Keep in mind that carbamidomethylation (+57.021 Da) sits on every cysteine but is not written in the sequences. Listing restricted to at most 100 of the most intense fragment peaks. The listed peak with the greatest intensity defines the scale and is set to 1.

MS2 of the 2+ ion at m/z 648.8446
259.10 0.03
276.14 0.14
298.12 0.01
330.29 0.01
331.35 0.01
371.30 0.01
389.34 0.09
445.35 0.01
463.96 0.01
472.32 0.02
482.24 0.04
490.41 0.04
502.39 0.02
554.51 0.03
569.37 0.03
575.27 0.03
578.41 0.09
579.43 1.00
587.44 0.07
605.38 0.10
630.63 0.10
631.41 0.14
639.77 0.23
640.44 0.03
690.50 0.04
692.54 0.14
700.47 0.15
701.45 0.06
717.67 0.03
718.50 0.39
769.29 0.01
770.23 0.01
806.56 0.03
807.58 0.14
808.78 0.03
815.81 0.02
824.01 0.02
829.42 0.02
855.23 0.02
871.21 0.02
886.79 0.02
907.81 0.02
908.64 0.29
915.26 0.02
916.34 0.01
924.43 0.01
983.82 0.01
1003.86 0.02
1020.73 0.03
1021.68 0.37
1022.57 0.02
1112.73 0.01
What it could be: {"FQLTDIPPAER(+10)": "secure, 99%"}
Modified residues: a heavy SILAC label on R11
Calculated monoisotopic mass: 1295.6749 Da
Precursor mass error: -0.2 ppm
Bonds covered: 6 of 10
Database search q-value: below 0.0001
Source protein: Chaperone protein DnaK (dnaK, A6QHC3)
Organism: Staphylococcus aureus
Interpreted peaks:
259.10	b2-NH3
276.14	b2
371.30	b3-H2O
389.34	b3
472.32	b4-H2O
482.24	y4
490.41	b4
502.39	y9-H2O++
579.43	y5
587.44	b5-H2O
605.38	b5
639.77	prec-H2O++
690.50	a6
692.54	y6
700.47	b6-H2O
718.50	b6
807.58	y7
808.78	y7 M+1
908.64	y8
1021.68	y9
1022.57	y9 M+1

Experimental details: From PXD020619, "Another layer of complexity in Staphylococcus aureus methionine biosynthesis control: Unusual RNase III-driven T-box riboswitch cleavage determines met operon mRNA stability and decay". The analysed material came from Staphylococcus aureus subsp. aureus str. Newman. Experimental condition: strain: Newman; material: cells; medium: chemically defined medium without methionine; treatment: methionine addition after methionine deprivation; dose: 10 mM methionine. The digest was prepared with trypsin. Low-resolution MS/MS; allow 0.5 m/z on fragment masses.